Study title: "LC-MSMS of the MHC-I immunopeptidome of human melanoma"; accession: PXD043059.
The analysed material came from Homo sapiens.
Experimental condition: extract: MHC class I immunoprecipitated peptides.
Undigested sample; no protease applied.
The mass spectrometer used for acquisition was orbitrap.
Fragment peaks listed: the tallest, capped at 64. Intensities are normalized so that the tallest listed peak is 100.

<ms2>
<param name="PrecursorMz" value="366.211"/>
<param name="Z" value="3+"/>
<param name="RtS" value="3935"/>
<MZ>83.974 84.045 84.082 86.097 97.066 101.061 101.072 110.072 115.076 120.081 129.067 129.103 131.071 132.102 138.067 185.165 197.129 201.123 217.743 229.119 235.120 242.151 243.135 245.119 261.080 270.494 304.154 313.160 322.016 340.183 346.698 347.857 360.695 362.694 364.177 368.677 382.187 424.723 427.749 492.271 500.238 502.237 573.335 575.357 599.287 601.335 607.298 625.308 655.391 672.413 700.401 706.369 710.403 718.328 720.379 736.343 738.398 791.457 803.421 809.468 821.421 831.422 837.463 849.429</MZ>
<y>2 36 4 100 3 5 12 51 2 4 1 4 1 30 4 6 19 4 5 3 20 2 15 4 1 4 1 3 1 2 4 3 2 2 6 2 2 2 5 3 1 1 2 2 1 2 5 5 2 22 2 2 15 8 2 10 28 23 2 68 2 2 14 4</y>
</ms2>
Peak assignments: 132.102 [y1], 235.120 [b2], 382.187 [b3], 625.308 [b5], 313.160 [b5(2+)], 738.398 [b6], 837.463 [b7], 242.151 [y2-H2O], 243.135 [y2-NH3], 364.177 [b3-H2O], 492.271 [b4-H2O], 607.298 [b5-H2O], 304.154 [b5-H2O(2+)], 720.379 [b6-H2O], 360.695 [b6-H2O(2+)], 710.403 [a6], 809.468 [a7], 201.123 [int. DL-CO], 229.119 [int. DL], 601.335 [int. PFKDL], 700.401 [int. PFKDLV], 84.045 [immonium Q-NH3], 84.082 [immonium K-NH3], 86.097 [immonium L/I], 101.072 [immonium Q], 110.072 [immonium H], 120.081 [immonium F]
Putative peptide: HPFKDLVQL
Probability correct: 0.99
Alternatives: none
Backbone bonds with an ion: 6 of 8 | Source protein: Protein transport protein Sec24A (SEC24A, O95486) | Precursor neutral mass: 1095.611 Da